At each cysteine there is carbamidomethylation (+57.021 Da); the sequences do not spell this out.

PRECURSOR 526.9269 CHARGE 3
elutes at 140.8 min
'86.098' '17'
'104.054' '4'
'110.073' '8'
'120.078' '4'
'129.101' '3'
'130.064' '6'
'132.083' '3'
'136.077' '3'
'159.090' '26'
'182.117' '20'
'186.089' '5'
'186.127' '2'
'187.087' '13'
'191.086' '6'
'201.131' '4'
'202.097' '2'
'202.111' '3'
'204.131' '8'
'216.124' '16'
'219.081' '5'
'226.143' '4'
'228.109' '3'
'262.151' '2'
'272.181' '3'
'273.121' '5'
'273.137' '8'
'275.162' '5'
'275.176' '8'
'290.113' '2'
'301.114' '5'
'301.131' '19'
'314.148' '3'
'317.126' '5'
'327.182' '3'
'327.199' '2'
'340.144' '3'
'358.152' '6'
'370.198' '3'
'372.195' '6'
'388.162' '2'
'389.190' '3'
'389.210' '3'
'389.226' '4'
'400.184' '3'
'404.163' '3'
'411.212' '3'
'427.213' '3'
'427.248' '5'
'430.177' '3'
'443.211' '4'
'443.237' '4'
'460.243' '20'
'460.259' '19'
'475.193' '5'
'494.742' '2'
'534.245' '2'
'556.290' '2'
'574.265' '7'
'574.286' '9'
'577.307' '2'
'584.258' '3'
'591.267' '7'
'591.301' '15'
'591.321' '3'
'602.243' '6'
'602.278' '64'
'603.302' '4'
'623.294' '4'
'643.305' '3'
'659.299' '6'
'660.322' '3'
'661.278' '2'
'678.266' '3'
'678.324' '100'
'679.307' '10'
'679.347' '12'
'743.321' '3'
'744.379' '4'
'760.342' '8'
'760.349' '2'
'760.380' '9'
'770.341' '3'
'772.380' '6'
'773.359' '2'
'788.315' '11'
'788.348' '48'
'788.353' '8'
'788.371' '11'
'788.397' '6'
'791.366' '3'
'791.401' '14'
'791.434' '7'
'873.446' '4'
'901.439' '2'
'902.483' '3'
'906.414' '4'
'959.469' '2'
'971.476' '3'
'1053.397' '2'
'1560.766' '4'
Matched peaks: 86.10 is imm. L/I | 104.05 is imm. M | 110.07 is imm. H | 120.08 is imm. F | 129.10 is y1-18 | 136.08 is imm. Y | 159.09 is imm. W | 186.09 is int. AN | 186.13 is y2-18 | 191.09 is int. SM-28 | 204.13 is y2 | 219.08 is int. SM | 228.11 is b4^2 | 273.14 is a2 | 275.18 is y3 | 290.11 is int. SMA | 301.13 is b2 | 314.15 is int. ANAG | 317.13 is int. MAN | 340.14 is b3-18 | 358.15 is b3 | 372.20 is y4-17 | 388.16 is int. MANA | 389.21 is y4 | 404.16 is int. SMAN | 443.24 is y5-17 | 460.26 is y5 | 494.74 is b8^2 | 574.27 is y6-17 | 574.29 is a5 | 584.26 is b5-18 | 591.30 is y6 | 602.28 is b5 | 660.32 is y7-18 | 661.28 is y7-17 | 678.32 is y7 | 679.31 is b12-18^2 | 770.34 is b6-18 | 788.35 is b6 | 791.40 is y8 | 873.45 is a7 | 901.44 is b7 | 959.47 is y9-18
Best hit: HYGPFWLSMANAGK 99%
Error: +8.8 ppm | Explained intensity: 56% | Bonds covered: 11 of 13 | Taxon: Xenopus laevis | Observed mass: 1577.759 Da | Residues the ladder does not order: H1-Y2, G13-K14

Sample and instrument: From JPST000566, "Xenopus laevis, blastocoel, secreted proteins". The sample derives from Xenopus laevis. Cleavage enzyme: trypsin.